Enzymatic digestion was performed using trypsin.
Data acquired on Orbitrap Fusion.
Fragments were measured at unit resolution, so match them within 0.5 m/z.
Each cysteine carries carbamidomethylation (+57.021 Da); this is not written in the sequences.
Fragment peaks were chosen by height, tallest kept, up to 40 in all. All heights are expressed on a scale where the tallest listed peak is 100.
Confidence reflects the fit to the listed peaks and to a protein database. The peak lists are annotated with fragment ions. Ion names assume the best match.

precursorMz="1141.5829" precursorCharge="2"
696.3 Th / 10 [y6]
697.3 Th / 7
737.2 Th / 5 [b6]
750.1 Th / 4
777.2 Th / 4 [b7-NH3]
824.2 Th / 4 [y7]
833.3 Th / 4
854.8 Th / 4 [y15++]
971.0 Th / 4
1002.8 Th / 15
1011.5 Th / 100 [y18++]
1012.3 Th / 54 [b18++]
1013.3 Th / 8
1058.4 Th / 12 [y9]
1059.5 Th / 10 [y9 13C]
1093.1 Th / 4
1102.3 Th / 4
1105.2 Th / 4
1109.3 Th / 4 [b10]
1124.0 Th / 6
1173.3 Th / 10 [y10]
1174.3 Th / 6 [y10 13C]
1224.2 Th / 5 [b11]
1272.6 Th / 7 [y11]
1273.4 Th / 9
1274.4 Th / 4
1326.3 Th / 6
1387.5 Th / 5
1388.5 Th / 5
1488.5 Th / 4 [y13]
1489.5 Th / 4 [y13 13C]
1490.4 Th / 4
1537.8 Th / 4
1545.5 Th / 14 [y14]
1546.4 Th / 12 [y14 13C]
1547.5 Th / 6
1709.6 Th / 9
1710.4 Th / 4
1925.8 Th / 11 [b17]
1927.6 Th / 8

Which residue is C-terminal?
Residue: lysine (K).

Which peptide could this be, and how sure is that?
{"FLPSEYGTDVDYAKPLEPLK": 0.99}

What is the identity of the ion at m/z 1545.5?
mz=1545.5; ion=y14; description=the last 14 residues (GTDVDYAKPLEPLK), charge 1+